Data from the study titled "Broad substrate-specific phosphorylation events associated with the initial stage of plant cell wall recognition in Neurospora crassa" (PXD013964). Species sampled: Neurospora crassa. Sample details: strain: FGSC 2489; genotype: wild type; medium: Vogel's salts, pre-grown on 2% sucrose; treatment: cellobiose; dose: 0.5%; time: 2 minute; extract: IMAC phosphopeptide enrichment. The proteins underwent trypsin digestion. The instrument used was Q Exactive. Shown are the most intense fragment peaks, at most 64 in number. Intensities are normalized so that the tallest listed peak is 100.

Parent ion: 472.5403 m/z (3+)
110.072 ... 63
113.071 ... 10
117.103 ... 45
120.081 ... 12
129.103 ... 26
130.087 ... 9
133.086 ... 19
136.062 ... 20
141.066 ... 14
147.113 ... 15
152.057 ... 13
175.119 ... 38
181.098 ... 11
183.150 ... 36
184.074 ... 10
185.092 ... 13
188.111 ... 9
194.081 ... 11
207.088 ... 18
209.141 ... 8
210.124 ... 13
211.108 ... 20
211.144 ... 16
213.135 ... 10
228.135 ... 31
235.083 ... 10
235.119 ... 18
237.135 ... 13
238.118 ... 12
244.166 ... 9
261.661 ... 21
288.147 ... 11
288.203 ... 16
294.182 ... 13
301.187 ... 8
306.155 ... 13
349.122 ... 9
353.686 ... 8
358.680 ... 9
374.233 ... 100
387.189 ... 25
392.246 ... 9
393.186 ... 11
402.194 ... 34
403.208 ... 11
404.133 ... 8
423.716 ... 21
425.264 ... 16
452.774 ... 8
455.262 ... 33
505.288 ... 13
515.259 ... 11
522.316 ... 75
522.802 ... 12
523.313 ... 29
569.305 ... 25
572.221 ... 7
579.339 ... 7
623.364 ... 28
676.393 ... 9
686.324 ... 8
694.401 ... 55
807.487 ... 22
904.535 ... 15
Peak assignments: y1+ +K = 147.113, y5+ = 515.259, y7+ +GN = 686.324, b2+ +HV = 237.135, b3+ +S[Phospho] = 404.133, b5+ +PA = 572.221, y1-H2O+ = 129.103, y1-NH3+ = 130.087, b3-H3PO4+ = 306.155, b4-H3PO4+ = 403.208, b9-H3PO4++ = 402.194, a2+ = 209.141, H immonium = 110.072
Best candidate: HVS[Phospho]PAGTGNGSSHK
Reliability: 99%
PTMs: phosphorylation on S3; Calculated mass: 1414.5991 Da; Bond coverage: 6 of 13; Residues the ladder does not order: H1-V2, P4-A5, G6-T7, G8-N9, G10-H13